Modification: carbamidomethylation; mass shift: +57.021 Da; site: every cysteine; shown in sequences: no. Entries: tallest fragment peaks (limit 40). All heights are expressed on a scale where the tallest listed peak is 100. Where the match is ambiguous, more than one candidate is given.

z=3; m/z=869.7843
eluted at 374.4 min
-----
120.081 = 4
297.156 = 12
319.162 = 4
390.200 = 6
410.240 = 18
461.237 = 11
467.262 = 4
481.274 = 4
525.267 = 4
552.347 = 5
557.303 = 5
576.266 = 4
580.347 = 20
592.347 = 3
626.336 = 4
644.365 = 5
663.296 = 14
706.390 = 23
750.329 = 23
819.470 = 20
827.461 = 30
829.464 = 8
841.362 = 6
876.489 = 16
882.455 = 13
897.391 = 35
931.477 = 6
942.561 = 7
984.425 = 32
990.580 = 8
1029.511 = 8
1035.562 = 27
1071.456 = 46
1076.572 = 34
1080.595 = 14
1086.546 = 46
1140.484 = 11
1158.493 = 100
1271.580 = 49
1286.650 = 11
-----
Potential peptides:
- VAPQALPAQLFSLLSSSFSSDAAGDK, 99%
PTMs: none | Elemental formula: C116H183N29O39 | Matched intensity: 59% | Backbone bonds with an ion: 14 of 25 | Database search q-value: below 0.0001 | Protein: Nop14-like family protein (BN1205_097160, B6K901) | Organism: Toxoplasma gondii | Neutral mass: 2606.331 Da
Peak labels:
-----
120.081 = 4 imm F
297.156 = 12 int(APQ)
319.162 = 4 y3
390.200 = 6 y4
410.240 = 18 int(PQAL)
461.237 = 11 y5
467.262 = 4 b5
481.274 = 4 none
525.267 = 4 none
552.347 = 5 a6
557.303 = 5 none
576.266 = 4 y6
580.347 = 20 b6
592.347 = 3 none
626.336 = 4 none
644.365 = 5 none
663.296 = 14 y7
706.390 = 23 none
750.329 = 23 y8
819.470 = 20 none
827.461 = 30 none
829.464 = 8 none
841.362 = 6 none
876.489 = 16 b9
882.455 = 13 none
897.391 = 35 y9
931.477 = 6 none
942.561 = 7 none
984.425 = 32 y10
990.580 = 8 none
1029.511 = 8 none
1035.562 = 27 none
1071.456 = 46 y11
1076.572 = 34 none
1080.595 = 14 none
1086.546 = 46 none
1140.484 = 11 y12-H2O
1158.493 = 100 y12
1271.580 = 49 y13
1286.650 = 11 none
-----

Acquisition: Organisms in this study: Homo sapiens and Toxoplasma gondii RH. Recorded for this sample: strain: RH AP2XII-1 mAID / AP2XI-2 mAID; material: infected human foreskin fibroblast cells; genotype: AP2XII-1 and AP2XI-2 conditional double knockdown (auxin-inducible degron); treatment: indole-3-acetic acid (AP2 depletion); time: 48 h; medium: DMEM with 10% fetal bovine serum. The peptides result from digestion with trypsin. Which instrument? Q Exactive HF.